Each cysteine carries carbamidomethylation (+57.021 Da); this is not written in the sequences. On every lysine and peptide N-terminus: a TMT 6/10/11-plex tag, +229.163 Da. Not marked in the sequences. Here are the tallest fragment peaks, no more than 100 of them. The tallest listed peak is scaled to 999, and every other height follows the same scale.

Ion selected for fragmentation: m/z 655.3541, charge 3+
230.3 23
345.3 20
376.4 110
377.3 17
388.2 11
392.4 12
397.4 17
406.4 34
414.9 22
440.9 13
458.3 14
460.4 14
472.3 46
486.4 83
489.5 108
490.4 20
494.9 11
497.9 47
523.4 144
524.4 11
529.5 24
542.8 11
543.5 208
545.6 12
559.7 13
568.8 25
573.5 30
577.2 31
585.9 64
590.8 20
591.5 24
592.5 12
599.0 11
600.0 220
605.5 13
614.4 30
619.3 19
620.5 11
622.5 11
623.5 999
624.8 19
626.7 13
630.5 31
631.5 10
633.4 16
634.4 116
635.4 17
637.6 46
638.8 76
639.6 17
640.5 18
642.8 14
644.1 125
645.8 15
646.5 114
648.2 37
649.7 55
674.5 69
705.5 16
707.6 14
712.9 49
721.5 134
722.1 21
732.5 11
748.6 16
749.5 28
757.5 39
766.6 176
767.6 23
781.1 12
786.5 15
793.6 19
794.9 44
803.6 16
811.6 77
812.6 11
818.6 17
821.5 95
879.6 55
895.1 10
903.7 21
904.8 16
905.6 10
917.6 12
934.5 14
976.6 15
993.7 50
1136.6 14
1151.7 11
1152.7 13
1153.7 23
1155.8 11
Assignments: y1 (376.4) | y2 (523.4) | y4 (766.6) | y5 (879.6) | y6 (993.7) | y7 (1153.7) | b3 (573.5) | b4 (674.5) | b5 (811.6) | b5++ (406.4) | b6++ (486.4) | b7++ (543.5) | b8++ (600.0) | b10++ (721.5) | b11++ (794.9) | y3-H2O (634.4) | y4-NH3 (749.5) | y1 isotope (377.3) | y2 isotope (524.4) | y3-H2O isotope (635.4) | y4 isotope (767.6) | b5 isotope (812.6)
Match: VMITHCNLNEFK
Posterior probability: 99%
Modified residues: only the fixed ones
Elemental formula: C81[13C]8H144N20[15N]2O23S2
Calculated mass: 1963.0425 Da
Error: -1.0 ppm
Share of listed intensity explained: 37%
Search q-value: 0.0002
Species: Homo sapiens

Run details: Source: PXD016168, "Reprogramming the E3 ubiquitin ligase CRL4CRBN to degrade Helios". Sample organism: Homo sapiens. Sample details: run type: fraction series; strain: Jurkat; material: cells; health: T-cell acute lymphoblastic leukemia cell line; time: 4 hours; tmt channels: vehicle (DMSO) x3, ALV1 1 µM, ALV2 1 µM; fraction: 18. Enzyme used for proteolysis: trypsin. Spectra were acquired by CID fragmentation; the instrument was Orbitrap Fusion Lumos. The fragment scans are low resolution (about ±0.5 m/z).